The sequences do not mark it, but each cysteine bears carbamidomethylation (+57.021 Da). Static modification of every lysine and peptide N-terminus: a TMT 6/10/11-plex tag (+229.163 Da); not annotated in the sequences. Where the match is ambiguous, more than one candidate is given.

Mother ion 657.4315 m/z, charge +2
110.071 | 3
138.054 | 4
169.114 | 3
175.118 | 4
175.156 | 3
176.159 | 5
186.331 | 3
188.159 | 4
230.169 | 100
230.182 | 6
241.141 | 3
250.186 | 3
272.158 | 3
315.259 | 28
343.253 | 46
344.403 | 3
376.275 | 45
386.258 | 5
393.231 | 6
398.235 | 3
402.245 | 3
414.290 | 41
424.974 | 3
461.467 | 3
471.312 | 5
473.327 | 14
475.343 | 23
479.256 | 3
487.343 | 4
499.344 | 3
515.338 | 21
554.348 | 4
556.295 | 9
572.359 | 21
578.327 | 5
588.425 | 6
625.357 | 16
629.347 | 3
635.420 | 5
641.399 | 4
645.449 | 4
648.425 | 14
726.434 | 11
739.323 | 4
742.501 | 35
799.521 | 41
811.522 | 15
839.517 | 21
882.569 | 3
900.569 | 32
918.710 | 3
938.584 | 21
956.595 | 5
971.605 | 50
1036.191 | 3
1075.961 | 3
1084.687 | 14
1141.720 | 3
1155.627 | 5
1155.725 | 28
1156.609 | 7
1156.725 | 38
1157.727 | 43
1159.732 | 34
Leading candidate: IATGPGIVK (prob. 99%)
Modified residues: only the fixed ones
Theoretical neutral mass: 1312.8484 Da
Precursor error: +0.0 ppm
Bonds covered: 8 of 8
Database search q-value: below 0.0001
Observed mass: 1312.848 Da
Order taken from the database: none
Explained peaks: {"376.275": "y_1", "475.343": "y_2", "588.425": "y_3", "645.449": "y_4", "742.501": "y_5", "799.521": "y_6", "900.569": "y_7", "971.605": "y_8", "343.253": "b_1", "414.290": "b_2", "515.338": "b_3", "572.359": "b_4", "726.434": "b_6", "839.517": "b_7", "938.584": "b_8", "554.348": "b_4-H2O", "315.259": "a_1", "487.343": "a_3", "811.522": "a_7", "648.425": "precursor-H2O(2+)", "230.169": "whole tag"}

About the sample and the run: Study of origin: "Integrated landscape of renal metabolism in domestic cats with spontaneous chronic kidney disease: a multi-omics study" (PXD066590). The sample was prepared from Felis catus. Protease: trypsin. These spectra were measured on Orbitrap Fusion Lumos.